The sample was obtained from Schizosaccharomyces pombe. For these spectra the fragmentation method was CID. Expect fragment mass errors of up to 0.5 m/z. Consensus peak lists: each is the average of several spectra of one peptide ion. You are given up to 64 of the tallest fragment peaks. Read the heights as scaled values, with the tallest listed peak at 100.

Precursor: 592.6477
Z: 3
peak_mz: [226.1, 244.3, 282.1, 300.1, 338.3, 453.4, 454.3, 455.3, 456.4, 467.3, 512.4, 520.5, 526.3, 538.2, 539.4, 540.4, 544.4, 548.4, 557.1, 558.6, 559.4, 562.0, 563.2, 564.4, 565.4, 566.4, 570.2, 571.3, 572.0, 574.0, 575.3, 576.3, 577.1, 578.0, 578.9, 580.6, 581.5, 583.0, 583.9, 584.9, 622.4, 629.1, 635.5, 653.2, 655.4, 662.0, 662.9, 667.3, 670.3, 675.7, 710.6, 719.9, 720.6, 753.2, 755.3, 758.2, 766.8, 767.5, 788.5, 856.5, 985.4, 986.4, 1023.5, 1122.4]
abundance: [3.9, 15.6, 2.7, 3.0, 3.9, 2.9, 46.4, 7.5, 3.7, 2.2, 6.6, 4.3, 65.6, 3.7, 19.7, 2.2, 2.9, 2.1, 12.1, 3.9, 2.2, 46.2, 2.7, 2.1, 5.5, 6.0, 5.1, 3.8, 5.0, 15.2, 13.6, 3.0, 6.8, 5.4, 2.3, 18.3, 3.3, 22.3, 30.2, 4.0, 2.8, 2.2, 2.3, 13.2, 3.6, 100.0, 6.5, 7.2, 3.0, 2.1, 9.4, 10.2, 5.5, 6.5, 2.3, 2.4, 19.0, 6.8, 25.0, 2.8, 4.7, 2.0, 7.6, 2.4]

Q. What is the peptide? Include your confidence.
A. TVHEADTLRPSDPIPK - high

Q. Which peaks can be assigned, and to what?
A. 226.1 (y2-H2O+), 244.3 (y2+), 338.3 (b3+), 454.3 (y4+), 467.3 (b4+), 526.3 (y14+++), 538.2 (b5+), 562.0 (y10++), 653.2 (b6+), 655.4 (y12++), 662.0 (b12++), 710.6 (b13++), 719.9 (y13++), 766.8 (b14++), 788.5 (y14++), 1023.5 (b9+)

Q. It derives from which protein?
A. INO80 complex subunit 1 (iec1, Q9UTM0), residues 129 to 144.

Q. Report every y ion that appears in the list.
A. y2, y4, y10, y12, y13 and y14.

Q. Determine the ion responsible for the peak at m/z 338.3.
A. The signal at m/z 338.3 corresponds to b3+, namely the first 3 residues (TVH), charge 1+.

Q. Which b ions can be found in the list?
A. b3, b4, b5, b6, b9, b12, b13 and b14.